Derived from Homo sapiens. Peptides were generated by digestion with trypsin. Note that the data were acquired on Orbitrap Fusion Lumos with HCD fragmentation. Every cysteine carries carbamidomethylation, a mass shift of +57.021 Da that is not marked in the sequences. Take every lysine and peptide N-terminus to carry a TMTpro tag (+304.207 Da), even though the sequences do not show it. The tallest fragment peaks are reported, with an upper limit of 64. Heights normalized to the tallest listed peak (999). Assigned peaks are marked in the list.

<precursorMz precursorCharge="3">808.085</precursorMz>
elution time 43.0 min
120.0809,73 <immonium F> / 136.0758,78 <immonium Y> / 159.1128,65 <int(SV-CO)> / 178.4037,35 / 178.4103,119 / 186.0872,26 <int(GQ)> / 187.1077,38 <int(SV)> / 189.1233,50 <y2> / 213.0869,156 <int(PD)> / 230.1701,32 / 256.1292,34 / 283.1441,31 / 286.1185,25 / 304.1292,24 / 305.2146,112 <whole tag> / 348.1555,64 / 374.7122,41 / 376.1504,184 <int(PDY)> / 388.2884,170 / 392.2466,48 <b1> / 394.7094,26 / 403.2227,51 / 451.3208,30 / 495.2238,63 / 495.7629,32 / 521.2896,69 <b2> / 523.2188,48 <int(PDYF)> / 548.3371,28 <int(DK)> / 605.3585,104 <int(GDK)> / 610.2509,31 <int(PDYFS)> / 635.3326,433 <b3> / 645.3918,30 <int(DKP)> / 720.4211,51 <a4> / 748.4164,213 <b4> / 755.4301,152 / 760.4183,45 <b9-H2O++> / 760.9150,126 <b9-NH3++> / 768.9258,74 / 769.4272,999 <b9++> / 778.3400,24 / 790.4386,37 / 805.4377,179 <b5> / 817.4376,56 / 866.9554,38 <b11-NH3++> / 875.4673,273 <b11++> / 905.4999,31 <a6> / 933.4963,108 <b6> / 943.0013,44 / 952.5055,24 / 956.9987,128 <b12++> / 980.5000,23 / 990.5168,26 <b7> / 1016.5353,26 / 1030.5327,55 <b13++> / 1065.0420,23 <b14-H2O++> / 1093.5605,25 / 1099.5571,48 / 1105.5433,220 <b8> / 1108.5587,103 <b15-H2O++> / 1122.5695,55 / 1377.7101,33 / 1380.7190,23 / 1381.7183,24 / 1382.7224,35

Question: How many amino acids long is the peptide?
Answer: Number of residues: 17.

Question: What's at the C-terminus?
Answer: That is alanine (A).

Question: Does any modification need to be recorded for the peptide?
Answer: Modifications to report: none.

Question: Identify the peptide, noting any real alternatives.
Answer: SENLGQGDKPDYFSSVA 0.99

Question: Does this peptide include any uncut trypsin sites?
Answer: It has none.

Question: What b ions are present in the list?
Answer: b1, b2, b3, b4, b5, b6, b7, b8, b9, b11, b12 and b13.